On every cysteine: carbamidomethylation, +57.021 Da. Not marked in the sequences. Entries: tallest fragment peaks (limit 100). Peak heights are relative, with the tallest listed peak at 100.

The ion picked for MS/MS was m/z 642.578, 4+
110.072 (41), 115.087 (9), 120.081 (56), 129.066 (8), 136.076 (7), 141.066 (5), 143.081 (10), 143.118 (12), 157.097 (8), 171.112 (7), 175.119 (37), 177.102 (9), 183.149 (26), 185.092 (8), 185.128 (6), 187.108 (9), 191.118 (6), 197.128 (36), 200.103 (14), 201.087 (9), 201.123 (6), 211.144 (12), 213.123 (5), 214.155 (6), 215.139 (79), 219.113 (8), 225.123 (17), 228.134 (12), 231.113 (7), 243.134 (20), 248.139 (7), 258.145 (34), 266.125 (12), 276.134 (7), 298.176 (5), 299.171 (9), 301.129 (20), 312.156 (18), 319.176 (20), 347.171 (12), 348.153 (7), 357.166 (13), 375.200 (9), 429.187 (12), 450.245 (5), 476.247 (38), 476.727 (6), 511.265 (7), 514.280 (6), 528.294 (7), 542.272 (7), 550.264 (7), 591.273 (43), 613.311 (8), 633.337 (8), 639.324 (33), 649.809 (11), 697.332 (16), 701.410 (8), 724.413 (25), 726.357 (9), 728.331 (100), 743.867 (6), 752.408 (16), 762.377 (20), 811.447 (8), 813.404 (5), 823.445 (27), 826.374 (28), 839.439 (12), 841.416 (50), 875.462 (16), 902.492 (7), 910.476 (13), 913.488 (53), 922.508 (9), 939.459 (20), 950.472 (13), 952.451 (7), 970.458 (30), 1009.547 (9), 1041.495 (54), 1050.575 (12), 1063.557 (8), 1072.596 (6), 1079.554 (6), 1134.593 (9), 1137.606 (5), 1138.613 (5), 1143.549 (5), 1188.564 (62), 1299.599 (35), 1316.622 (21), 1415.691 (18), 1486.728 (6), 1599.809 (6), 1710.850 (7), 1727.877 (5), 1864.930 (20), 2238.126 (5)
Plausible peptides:
1) ELSPIYHQIAVQFAELHDTAER, probability 0.99
Mods: none; Calculated monoisotopic mass: 2566.2816 Da; Stretches of unproven order: E1-L2, P4-Y6, A20-E21
Labelled peaks:
- imm. H, 110.07
- imm. F, 120.08
- imm. Y, 136.08
- int AV-CO, 143.12
- int SP-CO, 157.10
- int AV, 171.11
- y1, 175.12
- int PI-CO, 183.15
- int SP, 185.09
- int IA, 185.13
- int FA-CO, 191.12
- int AE, 201.09
- int LS, 201.12
- int PI, 211.14
- a2, 215.14
- int FA, 219.11
- b2-H2O, 225.12
- int VQ, 228.13
- b2, 243.13
- int QF-CO, 248.14
- int HQ, 266.13
- int QF, 276.13
- int LSP, 298.18
- int AVQ, 299.17
- int YH, 301.13
- b3-H2O, 312.16
- int QFA, 347.17
- int FAE, 348.15
- y3, 375.20
- int YHQ, 429.19
- int HQIA, 450.25
- y4, 476.25
- y8-H2O 2+, 476.73
- int PIYH, 511.27
- int IYHQ, 542.27
- y5, 591.27
- int PIYHQ, 639.32
- y11-H2O 2+, 649.81
- y6, 728.33
- y13 2+, 743.87
- int PIYHQI, 752.41
- y7, 841.42
- b8-H2O, 950.47
- y8-H2O, 952.45
- y8, 970.46
- y9, 1041.50
- b9-H2O, 1063.56
- b10-H2O, 1134.59
- y10, 1188.56
- y11-NH3, 1299.60
- y11, 1316.62
- y12, 1415.69
- y13, 1486.73
- y14, 1599.81
- y15-NH3, 1710.85
- y15, 1727.88
- y16, 1864.93
- y19, 2238.13

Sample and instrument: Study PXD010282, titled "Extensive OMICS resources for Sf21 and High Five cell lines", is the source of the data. Species listed for the study: Spodoptera frugiperda and Trichoplusia ni. Recorded for this sample: strain: Sf21; material: cells; extract: tryptic peptides, high pH reversed-phase prefractionated; method: MaxQuant Andromeda peak list, HCD FTMS. Protease used: trypsin. Fragment peaks have been charge-reduced to 1+ wherever their charge could be determined.